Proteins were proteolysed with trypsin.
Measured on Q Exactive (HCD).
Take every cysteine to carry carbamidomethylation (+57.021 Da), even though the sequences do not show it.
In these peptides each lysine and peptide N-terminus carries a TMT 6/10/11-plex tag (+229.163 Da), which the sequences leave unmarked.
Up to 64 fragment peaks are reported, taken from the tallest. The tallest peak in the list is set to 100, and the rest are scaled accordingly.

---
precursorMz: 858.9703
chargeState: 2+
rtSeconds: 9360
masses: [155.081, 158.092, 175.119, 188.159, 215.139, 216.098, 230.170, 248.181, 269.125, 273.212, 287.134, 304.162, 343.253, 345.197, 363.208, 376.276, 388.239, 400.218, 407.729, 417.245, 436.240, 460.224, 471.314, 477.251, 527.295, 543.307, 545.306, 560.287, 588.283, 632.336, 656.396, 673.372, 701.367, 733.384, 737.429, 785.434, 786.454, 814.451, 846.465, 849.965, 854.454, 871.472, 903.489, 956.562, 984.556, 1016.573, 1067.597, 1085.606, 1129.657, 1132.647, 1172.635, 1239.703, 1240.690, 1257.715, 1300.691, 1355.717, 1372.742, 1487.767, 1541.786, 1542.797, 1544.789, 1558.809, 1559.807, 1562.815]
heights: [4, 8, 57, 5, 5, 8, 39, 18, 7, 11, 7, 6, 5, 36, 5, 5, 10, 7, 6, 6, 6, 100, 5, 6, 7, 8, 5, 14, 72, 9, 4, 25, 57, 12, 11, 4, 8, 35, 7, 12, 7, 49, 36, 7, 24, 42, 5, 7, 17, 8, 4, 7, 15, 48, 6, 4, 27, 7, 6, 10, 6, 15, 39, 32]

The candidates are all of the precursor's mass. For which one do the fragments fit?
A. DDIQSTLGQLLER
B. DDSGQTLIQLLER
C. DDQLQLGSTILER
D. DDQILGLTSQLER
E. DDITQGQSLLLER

Answer: D

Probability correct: 0.99
Peaks accounted for: 175.12 (y(1)), 304.16 (y(2)), 417.25 (y(3)), 545.31 (y(4)), 632.34 (y(5)), 733.38 (y(6)), 846.47 (y(7)), 903.49 (y(8)), 1016.57 (y(9)), 1129.66 (y(10)), 1257.72 (y(11)), 1372.74 (y(12)), 345.20 (b(1)), 460.22 (b(2)), 588.28 (b(3)), 701.37 (b(4)), 814.45 (b(5)), 871.47 (b(6)), 984.56 (b(7)), 1085.61 (b(8)), 1172.64 (b(9)), 1300.69 (b(10)), 158.09 (y(1)-NH3), 287.13 (y(2)-NH3), 400.22 (y(3)-NH3), 527.30 (y(4)-H2O), 1239.70 (y(11)-H2O), 1240.69 (y(11)-NH3), 1355.72 (y(12)-NH3), 854.45 (b(6)-NH3), 1067.60 (b(8)-H2O), 560.29 (a(3)), 673.37 (a(4)), 786.45 (a(5)), 956.56 (a(7)), 849.97 (parent-H2O^2+), 215.14 (internal-LT), 216.10 (internal-SQ), 230.17 (whole tag)